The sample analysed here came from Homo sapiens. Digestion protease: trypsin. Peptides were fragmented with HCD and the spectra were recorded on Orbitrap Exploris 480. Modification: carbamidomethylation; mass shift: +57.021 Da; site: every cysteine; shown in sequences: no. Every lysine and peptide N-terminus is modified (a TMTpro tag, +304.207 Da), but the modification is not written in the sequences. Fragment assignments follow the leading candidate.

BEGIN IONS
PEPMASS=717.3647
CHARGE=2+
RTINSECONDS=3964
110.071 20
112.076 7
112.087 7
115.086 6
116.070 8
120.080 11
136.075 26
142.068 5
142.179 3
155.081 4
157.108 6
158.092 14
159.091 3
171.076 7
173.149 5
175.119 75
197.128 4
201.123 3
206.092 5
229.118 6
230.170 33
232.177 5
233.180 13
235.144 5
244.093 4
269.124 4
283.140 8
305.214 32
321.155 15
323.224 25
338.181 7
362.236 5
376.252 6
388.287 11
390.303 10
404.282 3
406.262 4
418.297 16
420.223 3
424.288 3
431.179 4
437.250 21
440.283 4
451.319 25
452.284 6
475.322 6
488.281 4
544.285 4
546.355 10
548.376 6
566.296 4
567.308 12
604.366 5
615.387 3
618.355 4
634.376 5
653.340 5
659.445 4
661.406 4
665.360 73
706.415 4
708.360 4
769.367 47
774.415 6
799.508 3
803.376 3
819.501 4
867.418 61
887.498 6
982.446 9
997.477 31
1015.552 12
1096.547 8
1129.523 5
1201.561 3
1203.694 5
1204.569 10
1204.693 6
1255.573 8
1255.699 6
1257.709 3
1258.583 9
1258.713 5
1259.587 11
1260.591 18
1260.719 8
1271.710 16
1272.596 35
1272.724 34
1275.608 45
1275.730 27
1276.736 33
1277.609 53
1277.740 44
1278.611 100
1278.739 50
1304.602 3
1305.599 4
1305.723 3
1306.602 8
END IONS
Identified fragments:
175.119  y1+ +R
338.181  y2+ +Y
437.250  y3+ +V
566.296  y4+ +E
665.360  y5+ +V
867.418  y7+ +SD
982.446  y8+ +D
452.284  b1+ +F
567.308  b2+ +D
769.367  b4+ +SD
997.477  b6+ +VE
1096.547  b7+ +V
157.108  y1-H2O+
158.092  y1-NH3+
321.155  y2-NH3+
420.223  y3-NH3+
424.288  a1+
708.360  prec-H2O++
431.179  int SDVE
112.087  imm(R-NH3)
120.080  imm(F)
136.075  imm(Y)
305.214  whole tag
Ranking:
* FDSDVEVYR - 99%
Calculated monoisotopic mass: 1432.7159 Da | Mass error: -0.7 ppm | Cleavages seen: 7 of 8 | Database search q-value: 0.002 | Organism: Homo sapiens | Neutral mass: 1432.715 Da | Residues the ladder does not order: S3-D4